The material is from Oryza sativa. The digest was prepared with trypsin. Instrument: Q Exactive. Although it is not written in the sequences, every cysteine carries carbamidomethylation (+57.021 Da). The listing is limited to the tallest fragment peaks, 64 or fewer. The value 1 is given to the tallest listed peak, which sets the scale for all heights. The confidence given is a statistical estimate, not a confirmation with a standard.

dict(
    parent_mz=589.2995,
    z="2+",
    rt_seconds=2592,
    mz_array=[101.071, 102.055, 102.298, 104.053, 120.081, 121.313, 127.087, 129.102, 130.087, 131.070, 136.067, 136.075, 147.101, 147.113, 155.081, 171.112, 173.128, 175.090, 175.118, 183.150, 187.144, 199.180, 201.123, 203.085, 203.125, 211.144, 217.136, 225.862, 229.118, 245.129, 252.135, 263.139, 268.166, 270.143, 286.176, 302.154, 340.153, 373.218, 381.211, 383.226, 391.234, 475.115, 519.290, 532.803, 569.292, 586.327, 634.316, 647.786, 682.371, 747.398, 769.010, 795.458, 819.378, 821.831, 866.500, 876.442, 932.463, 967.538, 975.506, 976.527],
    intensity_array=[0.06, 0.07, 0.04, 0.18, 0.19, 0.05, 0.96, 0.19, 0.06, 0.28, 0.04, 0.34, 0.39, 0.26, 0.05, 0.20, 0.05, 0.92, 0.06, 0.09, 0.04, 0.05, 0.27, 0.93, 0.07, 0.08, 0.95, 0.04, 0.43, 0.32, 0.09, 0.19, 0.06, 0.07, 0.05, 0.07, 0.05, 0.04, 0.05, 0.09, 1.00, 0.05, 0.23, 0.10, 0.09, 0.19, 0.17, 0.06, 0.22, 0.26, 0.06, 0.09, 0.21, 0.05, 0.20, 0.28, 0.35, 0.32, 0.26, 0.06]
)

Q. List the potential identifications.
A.
* AMVELDGAPFK, 0.99

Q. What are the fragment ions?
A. 102.055 = Imm-E | 104.053 = Imm-M | 120.081 = Imm-F | 129.102 = y1-H2O | 130.087 = y1-NH3 | 147.113 = y1 | 175.090 = a2 | 203.085 = b2 | 302.154 = b3 | 391.234 = y3 | 519.290 = y5 | 634.316 = y6 | 747.398 = y7 | 876.442 = y8 | 975.506 = y9
Probable second peptide in the scan: LPTAILSTYAK (2+, m/z 589.34): 211.144 = b2 | 381.211 = y3 | 383.226 = b4 | 569.292 = y5 | 682.371 = y6 | 795.458 = y7 | 866.500 = y8 | 967.538 = y9